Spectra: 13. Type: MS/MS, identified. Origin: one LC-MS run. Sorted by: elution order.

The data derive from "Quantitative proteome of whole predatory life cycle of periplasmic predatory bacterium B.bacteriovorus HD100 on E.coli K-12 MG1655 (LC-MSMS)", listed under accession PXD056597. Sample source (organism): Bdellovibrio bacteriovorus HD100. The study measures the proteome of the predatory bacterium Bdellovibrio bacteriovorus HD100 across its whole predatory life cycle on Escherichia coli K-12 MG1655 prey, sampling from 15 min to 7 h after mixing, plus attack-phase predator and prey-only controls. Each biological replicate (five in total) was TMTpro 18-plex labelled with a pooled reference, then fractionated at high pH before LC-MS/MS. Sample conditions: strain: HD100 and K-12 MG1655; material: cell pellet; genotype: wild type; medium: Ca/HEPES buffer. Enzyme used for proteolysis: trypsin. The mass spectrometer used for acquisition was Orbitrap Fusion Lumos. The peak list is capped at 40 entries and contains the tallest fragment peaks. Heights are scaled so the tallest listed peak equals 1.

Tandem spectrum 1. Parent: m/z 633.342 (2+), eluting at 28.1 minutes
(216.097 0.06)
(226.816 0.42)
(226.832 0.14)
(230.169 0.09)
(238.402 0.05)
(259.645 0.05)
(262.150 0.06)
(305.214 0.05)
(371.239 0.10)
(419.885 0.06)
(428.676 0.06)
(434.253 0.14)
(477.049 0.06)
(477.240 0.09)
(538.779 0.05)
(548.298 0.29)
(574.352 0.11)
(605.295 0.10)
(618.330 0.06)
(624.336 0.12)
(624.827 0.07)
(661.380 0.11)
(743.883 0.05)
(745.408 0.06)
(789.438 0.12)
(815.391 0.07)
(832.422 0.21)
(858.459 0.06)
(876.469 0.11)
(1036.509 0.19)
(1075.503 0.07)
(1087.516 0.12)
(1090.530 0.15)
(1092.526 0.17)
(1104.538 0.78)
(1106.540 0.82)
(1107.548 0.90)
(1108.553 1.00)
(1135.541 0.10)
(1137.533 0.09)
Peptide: [TMTpro]-ENLQSQSR (prob. 0.99)
Modified residues: a TMTpro tag on the N-terminus
Elemental formula: C45[13C]7H89N15[15N]2O19
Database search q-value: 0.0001
Observed mass: 1264.669 Da
Annotated peaks: 262.150 y(2), 477.240 y(4), 605.295 y(5), 832.422 y(7), 434.253 b(1), 548.298 b(2), 661.380 b(3), 789.438 b(4), 876.469 b(5), 815.391 y(7)-NH3, 858.459 b(5)-H2O, 624.336 p-H2O(2+), 624.827 p-NH3(2+), 305.214 intact tag

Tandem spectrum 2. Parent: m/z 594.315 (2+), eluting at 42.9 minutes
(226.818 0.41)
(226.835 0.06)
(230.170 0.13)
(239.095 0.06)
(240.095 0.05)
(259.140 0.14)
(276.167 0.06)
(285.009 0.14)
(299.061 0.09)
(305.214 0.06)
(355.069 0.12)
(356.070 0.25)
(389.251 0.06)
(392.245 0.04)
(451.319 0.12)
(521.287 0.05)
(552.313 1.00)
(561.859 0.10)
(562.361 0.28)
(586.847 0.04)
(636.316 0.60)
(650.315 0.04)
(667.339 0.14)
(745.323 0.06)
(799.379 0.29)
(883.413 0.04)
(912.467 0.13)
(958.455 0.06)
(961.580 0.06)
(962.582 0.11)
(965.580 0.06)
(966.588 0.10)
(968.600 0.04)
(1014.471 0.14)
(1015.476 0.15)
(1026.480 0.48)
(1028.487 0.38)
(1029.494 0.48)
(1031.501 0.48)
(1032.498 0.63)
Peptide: [TMTpro]-SEDYLTR (prob. 0.99)
Modified residues: a TMTpro tag on the N-terminus
Elemental formula: C45[13C]7H83N11[15N]2O18
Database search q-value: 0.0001
Observed mass: 1186.615 Da
Annotated peaks: 276.167 y(2), 389.251 y(3), 552.313 y(4), 667.339 y(5), 392.245 b(1), 521.287 b(2), 636.316 b(3), 799.379 b(4), 912.467 b(5), 259.140 y(2)-NH3, 650.315 y(5)-NH3, 305.214 intact tag

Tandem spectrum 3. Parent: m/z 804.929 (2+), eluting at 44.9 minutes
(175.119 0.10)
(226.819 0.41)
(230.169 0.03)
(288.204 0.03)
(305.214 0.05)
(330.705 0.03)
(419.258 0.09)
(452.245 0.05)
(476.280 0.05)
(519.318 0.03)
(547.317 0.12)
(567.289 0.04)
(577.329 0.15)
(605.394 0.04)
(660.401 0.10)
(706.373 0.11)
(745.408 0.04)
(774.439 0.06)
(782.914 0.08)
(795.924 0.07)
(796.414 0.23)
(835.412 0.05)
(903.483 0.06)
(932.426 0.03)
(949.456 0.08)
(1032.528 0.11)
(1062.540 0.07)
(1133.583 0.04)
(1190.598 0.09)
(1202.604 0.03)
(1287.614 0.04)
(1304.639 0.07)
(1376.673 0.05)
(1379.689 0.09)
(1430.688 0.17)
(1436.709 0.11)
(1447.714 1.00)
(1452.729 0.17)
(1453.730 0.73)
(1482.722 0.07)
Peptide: [TMTpro]-NQLNEETSTLR (prob. 0.99)
Modified residues: a TMTpro tag on the N-terminus
Elemental formula: C60[13C]7H114N18[15N]2O25
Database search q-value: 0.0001
Observed mass: 1607.843 Da
Annotated peaks: 175.119 y(1), 288.204 y(2), 476.280 y(4), 577.329 y(5), 706.373 y(6), 835.412 y(7), 949.456 y(8), 1062.540 y(9), 1190.598 y(10), 419.258 b(1), 547.317 b(2), 660.401 b(3), 774.439 b(4), 903.483 b(5), 1032.528 b(6), 1133.583 b(7), 932.426 y(8)-NH3, 1202.604 b(8)-H2O, 1304.639 b(9)-NH3, 519.318 a(2), 795.924 p-H2O(2+), 796.414 p-NH3(2+), 305.214 intact tag

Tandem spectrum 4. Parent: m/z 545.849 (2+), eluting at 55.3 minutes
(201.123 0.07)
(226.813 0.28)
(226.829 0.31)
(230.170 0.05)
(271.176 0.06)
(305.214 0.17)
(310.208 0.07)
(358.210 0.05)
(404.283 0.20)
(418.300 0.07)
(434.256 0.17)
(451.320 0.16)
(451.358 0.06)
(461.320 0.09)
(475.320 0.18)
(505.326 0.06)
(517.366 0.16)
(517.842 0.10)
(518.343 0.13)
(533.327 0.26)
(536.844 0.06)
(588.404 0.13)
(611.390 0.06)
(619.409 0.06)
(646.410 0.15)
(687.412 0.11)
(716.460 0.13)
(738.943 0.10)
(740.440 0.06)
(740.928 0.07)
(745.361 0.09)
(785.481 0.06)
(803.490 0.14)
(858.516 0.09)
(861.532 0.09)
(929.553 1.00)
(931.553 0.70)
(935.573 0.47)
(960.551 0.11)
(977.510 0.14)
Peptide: [TMTpro]-VLAQSLR (prob. 0.95)
Modified residues: a TMTpro tag on the N-terminus
Elemental formula: C42[13C]7H88N12[15N]2O13
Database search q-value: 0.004
Observed mass: 1089.683 Da
Annotated peaks: 687.412 y(6), 404.283 b(1), 517.366 b(2), 588.404 b(3), 716.460 b(4), 803.490 b(5), 271.176 y(2)-NH3, 358.210 y(3)-NH3, 785.481 b(5)-H2O, 536.844 p-H2O(2+), 305.214 intact tag

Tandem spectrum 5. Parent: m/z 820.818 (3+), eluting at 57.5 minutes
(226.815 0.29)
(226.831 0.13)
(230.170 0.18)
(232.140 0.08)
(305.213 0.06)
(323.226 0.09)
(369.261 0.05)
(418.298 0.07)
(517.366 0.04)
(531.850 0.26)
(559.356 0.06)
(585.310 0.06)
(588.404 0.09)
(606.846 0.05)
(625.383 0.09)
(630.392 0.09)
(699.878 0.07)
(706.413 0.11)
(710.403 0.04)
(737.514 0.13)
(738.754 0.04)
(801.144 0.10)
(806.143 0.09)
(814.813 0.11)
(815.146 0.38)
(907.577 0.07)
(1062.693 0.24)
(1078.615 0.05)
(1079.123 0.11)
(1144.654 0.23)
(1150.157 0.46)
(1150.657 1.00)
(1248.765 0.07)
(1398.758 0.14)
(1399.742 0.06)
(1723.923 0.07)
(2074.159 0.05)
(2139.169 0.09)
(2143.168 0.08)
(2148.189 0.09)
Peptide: [TMTpro]-K[TMTpro]GGMTEADK[TMTpro]ATLLGR (prob. 0.90)
Modified residues: a TMTpro tag on the N-terminus, a TMTpro tag on K1 and a TMTpro tag on K9
Elemental formula: C88[13C]21H189N23[15N]6O31S
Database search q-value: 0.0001
Observed mass: 2459.432 Da
Annotated peaks: 232.140 y(2), 559.356 y(5), 630.392 y(6), 1062.693 y(7), 531.850 y(7)(2+), 1248.765 y(9), 1723.923 y(14), 737.514 b(1), 369.261 b(1)(2+), 606.846 b(6)(2+), 1398.758 b(8), 699.878 b(8)(2+), 814.813 p-H2O(3+), 815.146 p-NH3(3+), 305.213 intact tag

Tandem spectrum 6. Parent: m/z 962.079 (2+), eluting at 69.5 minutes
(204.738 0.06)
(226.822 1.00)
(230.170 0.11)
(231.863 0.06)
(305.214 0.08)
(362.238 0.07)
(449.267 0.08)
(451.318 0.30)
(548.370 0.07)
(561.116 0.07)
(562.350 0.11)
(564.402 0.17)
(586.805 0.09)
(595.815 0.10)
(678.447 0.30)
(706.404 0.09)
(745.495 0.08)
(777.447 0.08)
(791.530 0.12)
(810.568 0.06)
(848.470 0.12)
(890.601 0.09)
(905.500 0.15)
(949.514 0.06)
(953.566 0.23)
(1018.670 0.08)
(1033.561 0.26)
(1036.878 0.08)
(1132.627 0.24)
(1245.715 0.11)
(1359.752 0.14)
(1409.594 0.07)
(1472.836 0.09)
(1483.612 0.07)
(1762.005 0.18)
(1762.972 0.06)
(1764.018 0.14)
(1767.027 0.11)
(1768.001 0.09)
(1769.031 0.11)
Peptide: [TMTpro]-GSLGSAQQVINLK[TMTpro] (prob. 0.99)
Modified residues: a TMTpro tag on the N-terminus and a TMTpro tag on K13
Elemental formula: C72[13C]14H149N19[15N]4O25
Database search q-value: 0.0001
Observed mass: 1922.143 Da
Annotated peaks: 451.318 y(1), 564.402 y(2), 678.447 y(3), 791.530 y(4), 890.601 y(5), 362.238 b(1), 449.267 b(2), 562.350 b(3), 706.404 b(5), 777.447 b(6), 905.500 b(7), 1033.561 b(8), 1132.627 b(9), 1245.715 b(10), 1359.752 b(11), 1472.836 b(12), 953.566 p-NH3(2+), 305.214 intact tag

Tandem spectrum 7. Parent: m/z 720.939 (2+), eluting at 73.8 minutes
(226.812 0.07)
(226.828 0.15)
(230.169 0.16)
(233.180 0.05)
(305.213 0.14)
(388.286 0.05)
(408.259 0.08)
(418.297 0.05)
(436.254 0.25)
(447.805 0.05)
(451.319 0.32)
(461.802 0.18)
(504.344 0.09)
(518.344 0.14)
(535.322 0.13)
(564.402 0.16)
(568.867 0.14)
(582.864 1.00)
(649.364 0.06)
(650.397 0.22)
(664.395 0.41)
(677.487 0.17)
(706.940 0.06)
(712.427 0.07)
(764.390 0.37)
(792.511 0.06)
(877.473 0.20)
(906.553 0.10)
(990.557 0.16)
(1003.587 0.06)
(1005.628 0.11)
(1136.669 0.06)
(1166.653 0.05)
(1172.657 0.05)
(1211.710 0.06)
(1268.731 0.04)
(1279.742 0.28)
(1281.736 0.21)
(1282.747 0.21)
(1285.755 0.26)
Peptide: [TMTpro]-MVNDLLK[TMTpro] (prob. 0.99)
Modified residues: a TMTpro tag on the N-terminus and a TMTpro tag on K7
Elemental formula: C52[13C]14H115N11[15N]4O17S
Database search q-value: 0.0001
Observed mass: 1439.863 Da
Annotated peaks: 451.319 y(1), 564.402 y(2), 677.487 y(3), 792.511 y(4), 906.553 y(5), 1005.628 y(6), 436.254 b(1), 535.322 b(2), 649.364 b(3), 764.390 b(4), 877.473 b(5), 990.557 b(6), 408.259 a(1), 712.427 p-NH3(2+), 305.213 intact tag

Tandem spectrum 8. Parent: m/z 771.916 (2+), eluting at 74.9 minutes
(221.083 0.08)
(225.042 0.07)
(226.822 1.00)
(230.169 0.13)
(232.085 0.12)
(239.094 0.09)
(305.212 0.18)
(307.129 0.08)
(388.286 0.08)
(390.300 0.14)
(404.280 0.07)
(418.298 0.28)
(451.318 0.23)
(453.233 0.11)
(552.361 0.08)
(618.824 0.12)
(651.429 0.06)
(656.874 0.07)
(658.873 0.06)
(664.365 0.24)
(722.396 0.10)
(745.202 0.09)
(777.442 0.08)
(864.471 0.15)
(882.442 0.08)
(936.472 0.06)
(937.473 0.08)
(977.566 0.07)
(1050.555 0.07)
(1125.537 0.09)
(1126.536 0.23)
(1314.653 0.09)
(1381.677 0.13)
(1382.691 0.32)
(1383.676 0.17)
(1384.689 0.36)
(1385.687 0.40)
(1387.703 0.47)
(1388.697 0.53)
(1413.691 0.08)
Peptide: [TMTpro]-LGGESMGLFATR (prob. 0.90)
Modified residues: a TMTpro tag on the N-terminus
Elemental formula: C61[13C]7H112N16[15N]2O20S
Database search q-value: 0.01
Observed mass: 1541.817 Da
Annotated peaks: 664.365 y(6), 882.442 y(8), 1125.537 y(11), 418.298 b(1), 936.472 b(7), 390.300 a(1), 305.212 intact tag

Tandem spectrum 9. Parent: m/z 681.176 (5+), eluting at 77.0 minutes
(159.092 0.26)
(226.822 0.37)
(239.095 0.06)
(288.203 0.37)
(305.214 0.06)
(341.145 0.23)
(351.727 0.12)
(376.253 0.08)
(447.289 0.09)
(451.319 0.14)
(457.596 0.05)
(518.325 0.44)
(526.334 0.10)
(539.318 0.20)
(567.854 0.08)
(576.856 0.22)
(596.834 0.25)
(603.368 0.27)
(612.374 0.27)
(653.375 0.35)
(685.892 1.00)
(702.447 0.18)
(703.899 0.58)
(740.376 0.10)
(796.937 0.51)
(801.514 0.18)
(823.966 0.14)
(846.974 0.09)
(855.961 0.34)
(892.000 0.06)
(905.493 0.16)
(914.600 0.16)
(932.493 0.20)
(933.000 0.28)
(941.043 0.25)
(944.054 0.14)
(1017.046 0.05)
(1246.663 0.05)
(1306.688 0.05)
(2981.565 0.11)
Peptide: [TMTpro]-AAAIAVIHTAM[Oxidation]PAGDVWTIDQNK[TMTpro]DLR (prob. 0.99)
Modified residues: a TMTpro tag on the N-terminus, oxidation on M11 and a TMTpro tag on K23
Elemental formula: C138[13C]14H247N37[15N]4O44S
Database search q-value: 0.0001
Observed mass: 3400.844 Da
Annotated peaks: 288.203 y(2), 539.318 y(6)(2+), 596.834 y(7)(2+), 653.375 y(8)(2+), 703.899 y(9)(2+), 796.937 y(10)(2+), 932.493 y(13)(2+), 376.253 b(1), 447.289 b(2), 518.325 b(3), 702.447 b(5), 801.514 b(6), 914.600 b(7), 526.334 b(8)(2+), 576.856 b(9)(2+), 612.374 b(10)(2+), 685.892 b(11)(2+), 855.961 b(15)(2+), 905.493 b(16)(2+), 567.854 b(9)-H2O(2+), 603.368 b(10)-H2O(2+), 341.145 internal-PAGD, 159.092 imm(W), 305.214 intact tag, 933.000 y(13)(2+) M+1

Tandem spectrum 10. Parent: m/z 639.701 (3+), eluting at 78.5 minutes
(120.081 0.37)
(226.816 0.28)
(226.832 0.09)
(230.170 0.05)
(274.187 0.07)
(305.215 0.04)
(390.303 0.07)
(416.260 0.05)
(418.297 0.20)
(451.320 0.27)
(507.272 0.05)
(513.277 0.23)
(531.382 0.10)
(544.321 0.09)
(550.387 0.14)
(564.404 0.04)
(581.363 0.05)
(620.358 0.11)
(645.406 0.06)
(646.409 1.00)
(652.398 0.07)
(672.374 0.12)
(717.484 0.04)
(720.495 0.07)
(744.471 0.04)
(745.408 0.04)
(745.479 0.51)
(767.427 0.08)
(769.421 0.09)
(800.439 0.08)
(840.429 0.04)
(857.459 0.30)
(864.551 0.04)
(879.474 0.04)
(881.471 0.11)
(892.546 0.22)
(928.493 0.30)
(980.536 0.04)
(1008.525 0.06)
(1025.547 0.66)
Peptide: [TMTpro]-IIDVFPAGQQQQIR (prob. 0.99)
Modified residues: a TMTpro tag on the N-terminus
Elemental formula: C80[13C]7H142N22[15N]2O24
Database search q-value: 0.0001
Observed mass: 1916.081 Da
Annotated peaks: 416.260 y(3), 544.321 y(4), 672.374 y(5), 800.439 y(6), 857.459 y(7), 928.493 y(8), 1025.547 y(9), 513.277 y(9)(2+), 418.297 b(1), 531.382 b(2), 646.409 b(3), 745.479 b(4), 892.546 b(5), 840.429 y(7)-NH3, 1008.525 y(9)-NH3, 390.303 a(1), 717.484 a(4), 864.551 a(5), 120.081 imm(F), 305.215 intact tag

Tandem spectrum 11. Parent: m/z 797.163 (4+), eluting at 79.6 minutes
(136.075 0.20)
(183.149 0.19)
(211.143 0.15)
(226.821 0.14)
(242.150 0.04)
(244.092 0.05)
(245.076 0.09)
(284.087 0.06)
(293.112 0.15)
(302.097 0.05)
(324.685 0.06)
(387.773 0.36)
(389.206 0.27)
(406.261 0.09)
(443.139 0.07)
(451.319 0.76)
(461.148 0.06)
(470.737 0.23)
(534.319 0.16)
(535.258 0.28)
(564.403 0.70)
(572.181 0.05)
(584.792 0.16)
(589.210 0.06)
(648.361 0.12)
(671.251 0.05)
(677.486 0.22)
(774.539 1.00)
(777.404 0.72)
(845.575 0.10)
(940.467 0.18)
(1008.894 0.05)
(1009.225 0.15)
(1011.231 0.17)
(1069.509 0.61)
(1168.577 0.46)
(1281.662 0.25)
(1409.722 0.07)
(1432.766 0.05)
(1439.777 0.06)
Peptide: [TMTpro]-TQNEYEVIQSEDEVEGDAAPLLK[TMTpro] (prob. 0.99)
Modified residues: a TMTpro tag on the N-terminus and a TMTpro tag on K23
Elemental formula: C126[13C]14H223N29[15N]4O50
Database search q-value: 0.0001
Observed mass: 3184.623 Da
Annotated peaks: 451.319 y(1), 564.403 y(2), 677.486 y(3), 774.539 y(4), 387.773 y(4)(2+), 845.575 y(5), 406.261 b(1), 534.319 b(2), 648.361 b(3), 777.404 b(4), 940.467 b(5), 1069.509 b(6), 1168.577 b(7), 1281.662 b(8), 1409.722 b(9), 183.149 internal-PL-CO, 211.143 internal-PL, 242.150 internal-IQ, 244.092 internal-NE, 245.076 internal-ED, 284.087 internal-EGD-H2O, 293.112 internal-EY, 302.097 internal-EGD, 461.148 internal-SEDE, 136.075 imm(Y)

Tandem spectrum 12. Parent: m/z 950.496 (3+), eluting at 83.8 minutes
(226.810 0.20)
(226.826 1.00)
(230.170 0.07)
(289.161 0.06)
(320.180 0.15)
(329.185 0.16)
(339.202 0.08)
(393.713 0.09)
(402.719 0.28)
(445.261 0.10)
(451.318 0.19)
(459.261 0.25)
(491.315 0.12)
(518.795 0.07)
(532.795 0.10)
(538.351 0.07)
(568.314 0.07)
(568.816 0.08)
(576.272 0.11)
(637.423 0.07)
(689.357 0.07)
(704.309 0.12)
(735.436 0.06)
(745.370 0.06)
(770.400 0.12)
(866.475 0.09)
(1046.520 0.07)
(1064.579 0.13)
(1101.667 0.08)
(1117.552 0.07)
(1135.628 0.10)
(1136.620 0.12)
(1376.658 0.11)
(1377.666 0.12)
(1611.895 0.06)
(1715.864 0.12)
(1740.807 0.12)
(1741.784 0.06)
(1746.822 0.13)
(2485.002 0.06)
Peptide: [TMTpro]-NHTFLFAPLQGTTAEEVLSAQDR (prob. 0.90)
Modified residues: a TMTpro tag on the N-terminus
Elemental formula: C120[13C]7H198N32[15N]2O40
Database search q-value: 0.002
Observed mass: 2848.466 Da
Annotated peaks: 576.272 y(5), 689.357 y(6), 1117.552 y(10), 1376.658 y(13), 329.185 b(3)(2+), 402.719 b(4)(2+), 459.261 b(5)(2+), 1064.579 b(6), 532.795 b(6)(2+), 1135.628 b(7), 568.314 b(7)(2+), 320.180 b(3)-H2O(2+), 393.713 b(4)-H2O(2+), 339.202 internal-PLQ, 568.816 b(7)(2+) M+1, 1377.666 y(13) M+1

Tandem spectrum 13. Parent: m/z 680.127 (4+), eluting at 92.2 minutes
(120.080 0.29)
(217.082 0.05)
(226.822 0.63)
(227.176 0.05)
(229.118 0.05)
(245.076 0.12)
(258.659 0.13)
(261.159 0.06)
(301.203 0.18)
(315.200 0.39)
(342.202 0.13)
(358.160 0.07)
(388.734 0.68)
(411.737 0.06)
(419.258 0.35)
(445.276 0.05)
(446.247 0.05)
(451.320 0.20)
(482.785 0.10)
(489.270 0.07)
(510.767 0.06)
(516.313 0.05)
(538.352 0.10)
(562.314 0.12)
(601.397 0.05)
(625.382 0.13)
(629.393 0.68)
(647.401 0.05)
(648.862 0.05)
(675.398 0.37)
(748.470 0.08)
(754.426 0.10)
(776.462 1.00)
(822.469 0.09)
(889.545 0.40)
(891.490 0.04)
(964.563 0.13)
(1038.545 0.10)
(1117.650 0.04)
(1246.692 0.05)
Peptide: [TMTpro]-AEGLFSELGLTPSFPLESSK[TMTpro] (prob. 0.90)
Modified residues: a TMTpro tag on the N-terminus and a TMTpro tag on K20
Elemental formula: C112[13C]14H199N23[15N]4O38
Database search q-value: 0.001
Observed mass: 2716.479 Da
Annotated peaks: 451.320 y(1), 538.352 y(2), 625.382 y(3), 754.426 y(4), 964.563 y(6), 482.785 y(6)(2+), 562.314 b(3), 675.398 b(4), 822.469 b(5), 1038.545 b(7), 891.490 b(6)-H2O, 647.401 a(4), 120.080 imm(F)